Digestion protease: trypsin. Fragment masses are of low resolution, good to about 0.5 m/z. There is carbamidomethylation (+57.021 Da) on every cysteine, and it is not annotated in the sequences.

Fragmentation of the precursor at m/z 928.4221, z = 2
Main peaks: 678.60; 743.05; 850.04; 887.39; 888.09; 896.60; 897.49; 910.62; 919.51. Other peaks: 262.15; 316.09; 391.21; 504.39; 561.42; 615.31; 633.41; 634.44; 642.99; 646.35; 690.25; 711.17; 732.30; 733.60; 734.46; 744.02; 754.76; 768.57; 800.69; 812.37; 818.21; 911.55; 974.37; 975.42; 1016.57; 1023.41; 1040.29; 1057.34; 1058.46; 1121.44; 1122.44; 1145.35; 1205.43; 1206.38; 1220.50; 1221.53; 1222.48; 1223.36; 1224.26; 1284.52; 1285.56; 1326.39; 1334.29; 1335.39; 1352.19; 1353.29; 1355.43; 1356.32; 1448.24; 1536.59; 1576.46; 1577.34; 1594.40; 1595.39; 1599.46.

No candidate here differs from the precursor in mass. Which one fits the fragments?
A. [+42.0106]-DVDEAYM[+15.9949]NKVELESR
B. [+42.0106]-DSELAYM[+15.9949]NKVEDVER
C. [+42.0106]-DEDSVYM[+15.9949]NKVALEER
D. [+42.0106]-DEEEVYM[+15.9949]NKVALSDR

A

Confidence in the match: high
Fragment annotation:
y3: 391.21
y4: 504.39
y5: 633.41
y5 iso1: 634.44
y11++: 678.60
y6: 732.30
y12++: 743.05
y14++: 850.04
parent-H2O++: 919.51
y8: 974.37
y8 iso1: 975.42
y9: 1121.44
y9 iso1: 1122.44
b10-H2O: 1205.43
b10: 1223.36
b10 iso1: 1224.26
y10: 1284.52
y10 iso1: 1285.56
b11-H2O: 1334.29
b13: 1594.40
b13 iso1: 1595.39